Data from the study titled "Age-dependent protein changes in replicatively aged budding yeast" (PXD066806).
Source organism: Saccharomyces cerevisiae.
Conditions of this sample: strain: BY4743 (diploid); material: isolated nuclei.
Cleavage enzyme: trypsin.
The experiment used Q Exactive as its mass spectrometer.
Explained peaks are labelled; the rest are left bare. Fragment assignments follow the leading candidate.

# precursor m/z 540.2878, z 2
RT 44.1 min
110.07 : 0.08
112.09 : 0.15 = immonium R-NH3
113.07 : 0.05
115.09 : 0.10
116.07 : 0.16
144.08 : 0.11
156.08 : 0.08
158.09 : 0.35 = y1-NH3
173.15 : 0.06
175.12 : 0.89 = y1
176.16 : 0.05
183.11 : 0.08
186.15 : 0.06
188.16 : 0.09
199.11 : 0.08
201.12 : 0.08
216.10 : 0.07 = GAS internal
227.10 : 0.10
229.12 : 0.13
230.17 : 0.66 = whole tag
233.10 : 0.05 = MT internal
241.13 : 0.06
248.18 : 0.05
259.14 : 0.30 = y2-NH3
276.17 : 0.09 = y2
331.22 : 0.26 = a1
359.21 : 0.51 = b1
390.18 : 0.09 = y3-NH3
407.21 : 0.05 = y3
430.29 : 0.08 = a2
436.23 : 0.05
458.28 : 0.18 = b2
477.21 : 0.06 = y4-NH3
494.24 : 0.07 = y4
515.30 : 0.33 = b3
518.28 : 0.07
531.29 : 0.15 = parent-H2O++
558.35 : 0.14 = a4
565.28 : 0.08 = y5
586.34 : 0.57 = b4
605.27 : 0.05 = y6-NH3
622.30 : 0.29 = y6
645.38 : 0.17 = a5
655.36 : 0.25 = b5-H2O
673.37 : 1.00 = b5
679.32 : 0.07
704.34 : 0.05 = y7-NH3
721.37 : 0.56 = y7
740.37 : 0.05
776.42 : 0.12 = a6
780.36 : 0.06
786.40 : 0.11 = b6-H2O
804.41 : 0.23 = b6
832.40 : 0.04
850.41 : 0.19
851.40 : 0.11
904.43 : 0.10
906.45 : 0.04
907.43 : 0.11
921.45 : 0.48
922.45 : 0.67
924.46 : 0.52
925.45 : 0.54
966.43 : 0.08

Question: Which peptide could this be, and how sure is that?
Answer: (tmt)-EVGASMTR
How sure: very strong, 99%
Other contenders: none in contention

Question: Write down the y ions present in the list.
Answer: y1, y2, y3, y4, y5, y6 and y7.

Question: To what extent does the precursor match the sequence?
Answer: The expected m/z is 540.2895, making the error -3.1 ppm.

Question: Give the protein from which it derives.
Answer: Glutamine--fructose-6-phosphate aminotransferase [isomerizing] (GFA1, P14742), residues 328 to 335.

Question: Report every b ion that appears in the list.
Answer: b1, b2, b3, b4, b5 and b6.